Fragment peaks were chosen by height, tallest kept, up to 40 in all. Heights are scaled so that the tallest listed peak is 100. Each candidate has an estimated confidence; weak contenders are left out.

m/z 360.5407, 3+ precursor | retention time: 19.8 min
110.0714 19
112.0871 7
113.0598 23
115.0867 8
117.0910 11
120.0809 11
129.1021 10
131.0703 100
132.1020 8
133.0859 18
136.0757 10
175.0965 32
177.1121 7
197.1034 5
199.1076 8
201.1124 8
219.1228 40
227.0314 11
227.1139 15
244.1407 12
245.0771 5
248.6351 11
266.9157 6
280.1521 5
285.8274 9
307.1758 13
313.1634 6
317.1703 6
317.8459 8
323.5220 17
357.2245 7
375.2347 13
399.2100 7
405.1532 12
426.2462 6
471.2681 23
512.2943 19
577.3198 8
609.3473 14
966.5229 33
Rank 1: SRLNPHRSL
Probability correct: 0.99
Other candidates: nothing close
Formula: C45H78N18O13
Precursor mass error: +0.6 ppm
Explained intensity: 23%
Protein match: Josephin-2 (JOSD2, Q8TAC2)
Location: 54-62
Fragment ions: 110.07 imm. H, 112.09 imm. R-NH3, 132.10 y(1)+, 227.11 b(2)-NH3+, 244.14 b(2)+, 357.22 b(3)+, 375.23 y(3)+, 471.27 b(4)+, 512.29 y(4)+, 609.35 y(5)+

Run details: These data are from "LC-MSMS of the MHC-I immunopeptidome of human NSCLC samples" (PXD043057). Sample from Homo sapiens. Enzyme: none (no digestion step). Tandem mass spectra were obtained on orbitrap.